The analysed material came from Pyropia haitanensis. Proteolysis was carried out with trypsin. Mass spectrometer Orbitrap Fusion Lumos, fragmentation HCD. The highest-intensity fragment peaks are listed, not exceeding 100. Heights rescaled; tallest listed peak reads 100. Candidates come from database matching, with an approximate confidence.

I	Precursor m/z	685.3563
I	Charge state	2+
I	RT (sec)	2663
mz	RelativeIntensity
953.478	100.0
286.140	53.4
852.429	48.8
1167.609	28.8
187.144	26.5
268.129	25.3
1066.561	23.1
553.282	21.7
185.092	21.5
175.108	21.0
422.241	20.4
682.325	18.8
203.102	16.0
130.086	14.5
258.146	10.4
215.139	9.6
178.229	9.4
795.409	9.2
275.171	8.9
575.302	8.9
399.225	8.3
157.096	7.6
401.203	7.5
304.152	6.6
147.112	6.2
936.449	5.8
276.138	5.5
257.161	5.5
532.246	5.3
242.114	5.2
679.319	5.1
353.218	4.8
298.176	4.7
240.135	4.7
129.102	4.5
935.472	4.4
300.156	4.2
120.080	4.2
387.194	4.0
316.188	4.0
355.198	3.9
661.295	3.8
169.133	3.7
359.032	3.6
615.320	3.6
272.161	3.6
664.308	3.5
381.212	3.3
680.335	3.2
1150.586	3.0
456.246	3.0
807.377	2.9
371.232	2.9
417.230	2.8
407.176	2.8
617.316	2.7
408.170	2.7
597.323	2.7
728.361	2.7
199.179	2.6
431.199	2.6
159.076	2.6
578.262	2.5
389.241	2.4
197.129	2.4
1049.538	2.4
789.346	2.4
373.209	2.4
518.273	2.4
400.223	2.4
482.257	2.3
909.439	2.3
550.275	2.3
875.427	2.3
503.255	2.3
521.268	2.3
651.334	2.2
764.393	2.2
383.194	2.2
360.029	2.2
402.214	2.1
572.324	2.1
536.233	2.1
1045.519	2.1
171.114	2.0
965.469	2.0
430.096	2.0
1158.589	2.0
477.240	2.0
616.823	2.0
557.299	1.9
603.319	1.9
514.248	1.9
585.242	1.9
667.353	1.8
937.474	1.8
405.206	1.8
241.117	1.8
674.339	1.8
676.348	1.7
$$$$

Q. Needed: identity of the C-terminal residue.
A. Lysine, i.e. K.

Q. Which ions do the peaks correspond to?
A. 147.112 [y1 +K] | 275.171 [y2 +Q] | 422.241 [y3 +F] | 553.282 [y4 +M] | 682.325 [y5 +E] | 795.409 [y6 +L] | 852.429 [y7 +G] | 953.478 [y8 +T] | 477.240 [y8++] | 1066.561 [y9 +I] | 1167.609 [y10 +T] | 203.102 [b2 +TT] | 304.152 [b3 +T] | 417.230 [b4 +I] | 575.302 [b6 +TG] | 129.102 [y1-H2O] | 130.086 [y1-NH3] | 257.161 [y2-H2O] | 258.146 [y2-NH3] | 664.308 [y5-H2O] | 935.472 [y8-H2O] | 936.449 [y8-NH3] | 1049.538 [y9-NH3] | 1150.586 [y10-NH3] | 185.092 [b2-H2O] | 286.140 [b3-H2O] | 399.225 [b4-H2O] | 557.299 [b6-H2O] | 175.108 [a2] | 389.241 [a4] | 676.348 [p-H2O++] | 159.076 [TG internal] | 171.114 [GL internal] | 187.144 [TI-CO internal] | 197.129 [TI-H2O internal] | 215.139 [TI internal] | 272.161 [ITG internal] | 298.176 [TTI-H2O internal] | 300.156 [GLE internal] | 316.188 [TTI internal] | 373.209 [TITG internal] | 401.203 [TGLE internal] | 407.176 [MFQ internal] | 431.199 [GLEM internal] | 120.080 [imm. F]

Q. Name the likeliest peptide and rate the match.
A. TTTITGLEMFQK - very strong, 99%

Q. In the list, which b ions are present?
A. b2, b3, b4 and b6.